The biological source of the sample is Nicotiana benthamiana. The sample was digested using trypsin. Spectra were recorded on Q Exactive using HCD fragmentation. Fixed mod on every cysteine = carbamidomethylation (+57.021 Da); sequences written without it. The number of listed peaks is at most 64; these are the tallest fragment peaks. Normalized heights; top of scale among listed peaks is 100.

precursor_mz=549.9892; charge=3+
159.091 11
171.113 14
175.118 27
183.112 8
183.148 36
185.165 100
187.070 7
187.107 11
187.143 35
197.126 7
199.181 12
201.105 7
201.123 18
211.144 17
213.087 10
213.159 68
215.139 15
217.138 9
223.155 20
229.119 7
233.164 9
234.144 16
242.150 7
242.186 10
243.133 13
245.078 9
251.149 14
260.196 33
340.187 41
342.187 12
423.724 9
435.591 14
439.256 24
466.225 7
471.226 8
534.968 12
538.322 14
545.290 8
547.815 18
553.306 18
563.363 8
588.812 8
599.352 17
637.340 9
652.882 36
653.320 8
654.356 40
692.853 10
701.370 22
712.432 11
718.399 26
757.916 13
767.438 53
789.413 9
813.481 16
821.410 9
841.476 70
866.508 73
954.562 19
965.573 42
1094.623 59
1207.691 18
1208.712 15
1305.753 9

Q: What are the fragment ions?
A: y1 +R = 175.118, y4 +SYK = 553.306, y5 +T = 654.356, y6 +L = 767.438, y7 +V = 866.508, y8 +V = 965.573, y9 +E = 1094.623, y9^2+ = 547.815, y10 +L = 1207.691, y11^2+ +P = 652.882, y11^3+ = 435.591, y12^2+ +M = 718.399, b2 +VI = 213.159, a2 = 185.165, PL-28 internal = 183.148, LT-28 internal = 187.143, LT-18 internal = 197.126, EV-28 internal = 201.123, PL internal = 211.144, LT internal = 215.139, EV internal = 229.119, LE internal = 243.133, PLE internal = 340.187, PLEV internal = 439.256, MPLE internal = 471.226, PLEVV internal = 538.322

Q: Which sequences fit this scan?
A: VIMPLEVVLTSYKR (99%)